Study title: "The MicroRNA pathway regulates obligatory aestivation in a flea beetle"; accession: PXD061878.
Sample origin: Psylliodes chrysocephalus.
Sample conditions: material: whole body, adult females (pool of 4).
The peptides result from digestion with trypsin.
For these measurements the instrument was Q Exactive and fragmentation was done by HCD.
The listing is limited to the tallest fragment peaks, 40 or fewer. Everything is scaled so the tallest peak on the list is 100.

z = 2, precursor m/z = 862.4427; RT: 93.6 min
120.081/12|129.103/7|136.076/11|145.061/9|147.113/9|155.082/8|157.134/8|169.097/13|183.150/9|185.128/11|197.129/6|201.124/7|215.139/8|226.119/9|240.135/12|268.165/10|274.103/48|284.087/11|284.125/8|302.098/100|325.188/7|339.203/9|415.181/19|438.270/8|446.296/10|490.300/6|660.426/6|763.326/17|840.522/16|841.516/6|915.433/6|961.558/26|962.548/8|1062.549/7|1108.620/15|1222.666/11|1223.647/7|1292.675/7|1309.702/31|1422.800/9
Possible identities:
- (cam)-DEISNFVSDLTSLVK, likely, 70%
Peak identities: 120.08 = immonium F | 129.10 = y1-H2O+ | 145.06 = a1+ | 147.11 = y1+ | 197.13 = LT-H2O internal | 201.12 = IS internal | 215.14 = LT internal | 274.10 = a2+ | 284.09 = b2-H2O+ | 302.10 = b2+ | 415.18 = b3+ | 446.30 = y4+ | 660.43 = y6+ | 763.33 = b6+ | 961.56 = y9+ | 1108.62 = y10+ | 1222.67 = y11+ | 1292.68 = y12-NH3+ | 1309.70 = y12+ | 1422.80 = y13+